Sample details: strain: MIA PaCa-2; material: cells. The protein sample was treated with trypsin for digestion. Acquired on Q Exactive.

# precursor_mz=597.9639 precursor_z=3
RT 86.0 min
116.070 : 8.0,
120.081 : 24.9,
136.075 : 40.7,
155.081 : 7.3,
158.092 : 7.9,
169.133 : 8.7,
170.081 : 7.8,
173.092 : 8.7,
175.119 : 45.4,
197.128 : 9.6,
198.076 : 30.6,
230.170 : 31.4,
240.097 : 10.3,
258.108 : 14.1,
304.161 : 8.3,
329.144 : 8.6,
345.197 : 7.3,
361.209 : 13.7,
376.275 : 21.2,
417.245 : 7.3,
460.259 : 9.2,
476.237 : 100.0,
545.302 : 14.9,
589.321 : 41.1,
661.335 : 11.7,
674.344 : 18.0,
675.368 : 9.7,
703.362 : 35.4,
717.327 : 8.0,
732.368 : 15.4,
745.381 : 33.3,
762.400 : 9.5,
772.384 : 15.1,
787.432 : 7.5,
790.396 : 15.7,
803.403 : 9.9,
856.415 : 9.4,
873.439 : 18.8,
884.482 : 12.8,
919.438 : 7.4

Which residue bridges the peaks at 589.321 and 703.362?
The spacing comes out at 114.041. That corresponds to asparagine (N), residue mass 114.043.

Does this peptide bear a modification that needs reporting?
Yes. To report: a TMT 6/10/11-plex tag on the N-terminus.

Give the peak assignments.
b2 = 476.237, y1 = 175.119, b3 = 589.321, b4 = 703.362, y6 = 745.381, intact tag = 230.170, y7 = 873.439, y5 = 674.344, b5 = 790.396, b5-18 = 772.384, y4 = 545.302, int. EQ = 258.108, b1 = 361.209, int. EQ-18 = 240.097, a4 = 675.368, a5 = 762.400, y7-17 = 856.415, int. EQA = 329.144, y2 = 304.161, y1-17 = 158.092, b6 = 919.438, y3 = 417.245

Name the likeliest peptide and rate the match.
[+229.1629]-MDLNSEQAEQLER (0.99)

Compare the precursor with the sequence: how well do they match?
+1.5 ppm, based on a calculated m/z of 597.9630.

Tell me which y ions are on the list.
y1, y2, y3, y4, y5, y6 and y7.

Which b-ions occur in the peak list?
b1, b2, b3, b4, b5 and b6.

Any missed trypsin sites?
Missed sites: 0.